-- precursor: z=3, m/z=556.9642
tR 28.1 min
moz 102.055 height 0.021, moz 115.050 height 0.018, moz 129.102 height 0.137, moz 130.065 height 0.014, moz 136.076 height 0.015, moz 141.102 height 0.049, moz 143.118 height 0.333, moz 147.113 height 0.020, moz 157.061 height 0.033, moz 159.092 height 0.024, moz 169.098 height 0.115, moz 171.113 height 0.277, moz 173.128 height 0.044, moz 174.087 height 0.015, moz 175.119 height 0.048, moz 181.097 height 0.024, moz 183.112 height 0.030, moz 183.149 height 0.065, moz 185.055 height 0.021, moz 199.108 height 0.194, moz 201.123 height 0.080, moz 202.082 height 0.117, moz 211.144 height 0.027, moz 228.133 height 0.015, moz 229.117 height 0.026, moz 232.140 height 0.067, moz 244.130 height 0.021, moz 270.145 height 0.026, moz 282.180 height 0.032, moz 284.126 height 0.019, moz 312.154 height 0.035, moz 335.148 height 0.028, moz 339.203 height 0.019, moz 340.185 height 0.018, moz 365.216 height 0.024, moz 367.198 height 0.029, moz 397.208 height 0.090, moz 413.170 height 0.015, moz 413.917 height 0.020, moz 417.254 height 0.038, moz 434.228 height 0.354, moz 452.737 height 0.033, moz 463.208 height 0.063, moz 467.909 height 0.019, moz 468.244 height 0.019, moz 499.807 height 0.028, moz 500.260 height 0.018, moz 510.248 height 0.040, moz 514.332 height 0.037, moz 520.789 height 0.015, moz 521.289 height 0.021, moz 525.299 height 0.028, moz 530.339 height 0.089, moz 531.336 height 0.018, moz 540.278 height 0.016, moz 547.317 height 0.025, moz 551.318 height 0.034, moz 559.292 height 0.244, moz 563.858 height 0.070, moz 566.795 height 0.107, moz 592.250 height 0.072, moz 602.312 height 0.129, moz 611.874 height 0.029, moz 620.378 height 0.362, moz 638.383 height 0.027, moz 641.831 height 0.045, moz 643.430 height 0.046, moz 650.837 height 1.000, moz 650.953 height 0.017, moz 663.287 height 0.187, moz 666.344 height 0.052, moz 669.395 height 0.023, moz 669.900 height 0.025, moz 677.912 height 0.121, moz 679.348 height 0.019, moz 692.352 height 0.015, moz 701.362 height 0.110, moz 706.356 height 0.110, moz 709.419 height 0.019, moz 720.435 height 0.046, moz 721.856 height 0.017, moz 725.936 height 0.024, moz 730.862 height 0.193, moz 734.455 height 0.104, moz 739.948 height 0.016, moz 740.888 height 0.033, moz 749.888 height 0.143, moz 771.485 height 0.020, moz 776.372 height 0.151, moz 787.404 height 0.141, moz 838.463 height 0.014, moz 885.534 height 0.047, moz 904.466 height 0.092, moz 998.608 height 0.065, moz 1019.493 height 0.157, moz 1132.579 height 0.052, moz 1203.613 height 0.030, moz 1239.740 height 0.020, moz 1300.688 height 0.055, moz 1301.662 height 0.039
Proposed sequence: GIPTPAIDKLAEQGCR - 0.99
Formula: C71H121N21O23S | Precursor mass error: +2.6 ppm | Matched intensity: 55% | Bond coverage: 13 of 15 | From protein: Sulfatase (Amuc_0121, B2ULS2) | Taxon: Akkermansia muciniphila
Identified fragments: 102.055 (immonium E), 141.102 (int. PA-CO), 143.118 (a2), 169.098 (int. PA), 171.113 (b2), 175.119 (y1), 181.097 (int. PT-H2O), 183.149 (int. IP-CO), 199.108 (int. PT), 201.123 (int. ID-CO), 211.144 (int. IP), 229.117 (int. ID), 244.130 (int. DK), 270.145 (int. TPA), 282.180 (int. PAI), 335.148 (y3), 367.198 (int. PTPA), 397.208 (int. PAID), 452.737 (y8 2+), 463.208 (y4), 467.909 (y13 3+), 468.244 (y13 3+ isotope), 500.260 (y14 3+), 510.248 (y9 2+), 525.299 (int. PAIDK), 566.795 (y10 2+), 592.250 (y5), 602.312 (y11 2+), 638.383 (int. PAIDKL), 641.831 (y12-H2O 2+), 650.837 (y12 2+), 663.287 (y6), 692.352 (y13-H2O 2+), 701.362 (y13 2+), 740.888 (y14-H2O 2+), 749.888 (y14 2+), 776.372 (y7), 904.466 (y8), 1019.493 (y9), 1132.579 (y10), 1203.613 (y11)
Looks chimeric with: SNLDLKLNQLINKR, charge 3, m/z 557.00; its peaks: 202.082 (b2), 417.254 (y3), 530.339 (y4), 771.485 (y6), 998.608 (y8)

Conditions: Sample source (organism): Akkermansia muciniphila ATCC BAA-835. The protein sample was treated with trypsin for digestion. Spectra from Orbitrap Exploris 480, fragmentation method HCD.